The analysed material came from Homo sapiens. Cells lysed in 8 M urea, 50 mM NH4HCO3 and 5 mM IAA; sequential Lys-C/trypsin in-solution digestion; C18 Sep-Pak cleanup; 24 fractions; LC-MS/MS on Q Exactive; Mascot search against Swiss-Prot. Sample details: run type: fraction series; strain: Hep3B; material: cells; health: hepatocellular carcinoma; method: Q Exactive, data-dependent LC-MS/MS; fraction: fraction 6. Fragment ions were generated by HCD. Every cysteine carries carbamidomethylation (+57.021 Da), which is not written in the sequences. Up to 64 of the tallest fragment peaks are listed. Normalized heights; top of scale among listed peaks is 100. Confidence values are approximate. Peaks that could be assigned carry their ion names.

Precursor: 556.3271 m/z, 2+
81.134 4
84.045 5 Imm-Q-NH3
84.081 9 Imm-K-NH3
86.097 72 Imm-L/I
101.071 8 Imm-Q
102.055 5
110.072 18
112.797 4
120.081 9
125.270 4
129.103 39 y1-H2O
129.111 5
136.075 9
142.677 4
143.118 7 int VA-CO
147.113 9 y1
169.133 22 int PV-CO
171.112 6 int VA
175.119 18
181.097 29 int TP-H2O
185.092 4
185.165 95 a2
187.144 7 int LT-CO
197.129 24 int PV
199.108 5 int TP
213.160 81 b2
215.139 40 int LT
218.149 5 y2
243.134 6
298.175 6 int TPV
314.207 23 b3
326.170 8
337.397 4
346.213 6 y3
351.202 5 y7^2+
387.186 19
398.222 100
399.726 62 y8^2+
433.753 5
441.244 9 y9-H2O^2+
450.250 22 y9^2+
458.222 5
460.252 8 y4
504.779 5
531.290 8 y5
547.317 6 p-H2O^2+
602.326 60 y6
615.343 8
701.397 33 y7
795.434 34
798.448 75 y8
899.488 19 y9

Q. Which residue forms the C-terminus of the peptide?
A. K = lysine.

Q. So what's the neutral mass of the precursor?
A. 1110.640 Da, found by subtracting 1.00728 from the m/z and multiplying the difference by 2.

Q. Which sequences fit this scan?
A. VLTPVAANQAK (99%)